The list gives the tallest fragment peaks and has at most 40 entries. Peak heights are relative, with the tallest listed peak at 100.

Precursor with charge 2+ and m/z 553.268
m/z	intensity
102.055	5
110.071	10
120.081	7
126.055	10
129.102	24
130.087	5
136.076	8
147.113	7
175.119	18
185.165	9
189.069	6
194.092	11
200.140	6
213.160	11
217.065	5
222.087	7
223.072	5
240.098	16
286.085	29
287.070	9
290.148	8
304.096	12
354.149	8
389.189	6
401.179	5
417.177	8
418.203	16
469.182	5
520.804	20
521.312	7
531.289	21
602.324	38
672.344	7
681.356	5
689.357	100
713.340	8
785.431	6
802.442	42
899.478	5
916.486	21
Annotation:
175.119 → y1
290.148 → y2
418.203 → y3
531.289 → y4
602.324 → y5
689.357 → y6
802.442 → y7
916.486 → y8
304.096 → b2
417.177 → b3
401.179 → y3-NH3
240.098 → b2-CH4SO
286.085 → b2-H2O
287.070 → b2-NH3
389.189 → a3
Sequences that fit: {"[Acetyl]-M[Oxidation]NLSAIQDR": "very strong"}
Calculated monoisotopic mass: 1104.5234 Da
Explained intensity: 63%
Neutral mass: 1104.521 Da
Order taken from the database: none

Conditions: Sample organism: Homo sapiens. The protein sample was treated with trypsin for digestion. Peptide fragmentation: HCD.